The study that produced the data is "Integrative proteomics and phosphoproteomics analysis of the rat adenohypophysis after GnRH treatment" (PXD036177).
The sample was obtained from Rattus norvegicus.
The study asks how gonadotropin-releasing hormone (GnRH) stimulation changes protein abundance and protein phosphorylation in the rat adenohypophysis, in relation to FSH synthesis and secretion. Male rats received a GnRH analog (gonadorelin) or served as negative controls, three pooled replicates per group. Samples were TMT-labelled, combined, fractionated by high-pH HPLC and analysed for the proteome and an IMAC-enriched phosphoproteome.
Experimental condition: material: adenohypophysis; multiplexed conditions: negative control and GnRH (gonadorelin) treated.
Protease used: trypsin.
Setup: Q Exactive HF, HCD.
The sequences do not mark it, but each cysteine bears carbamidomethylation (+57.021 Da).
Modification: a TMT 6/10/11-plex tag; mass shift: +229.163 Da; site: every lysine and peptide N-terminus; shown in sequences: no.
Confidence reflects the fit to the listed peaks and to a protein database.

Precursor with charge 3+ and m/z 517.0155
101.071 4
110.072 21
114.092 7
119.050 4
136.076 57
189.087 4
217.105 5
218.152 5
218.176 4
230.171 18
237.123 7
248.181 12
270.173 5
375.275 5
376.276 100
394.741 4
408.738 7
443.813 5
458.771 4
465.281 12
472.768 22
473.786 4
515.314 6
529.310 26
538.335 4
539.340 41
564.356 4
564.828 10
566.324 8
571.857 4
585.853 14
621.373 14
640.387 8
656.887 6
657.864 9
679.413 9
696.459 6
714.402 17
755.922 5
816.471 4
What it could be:
- KISVVSTK, 90%
Formula: C62[13C]12H132N13[15N]3O18; Bond coverage: 3 of 7; Source protein: Apoptotic chromatin condensation inducer 1 (Acin1, A0A8I5Y5F2); Position in protein: 762-769; Protein's organism: Rattus norvegicus; Neutral mass: 1548.025 Da; Residues the ladder does not order: K1-V4, S6-T7
Annotation:
| m/z | ion |
|---|---|
| 376.276 | y1 |
| 564.356 | y3 |
| 443.813 | b4(2+) |
| 230.171 | whole tag |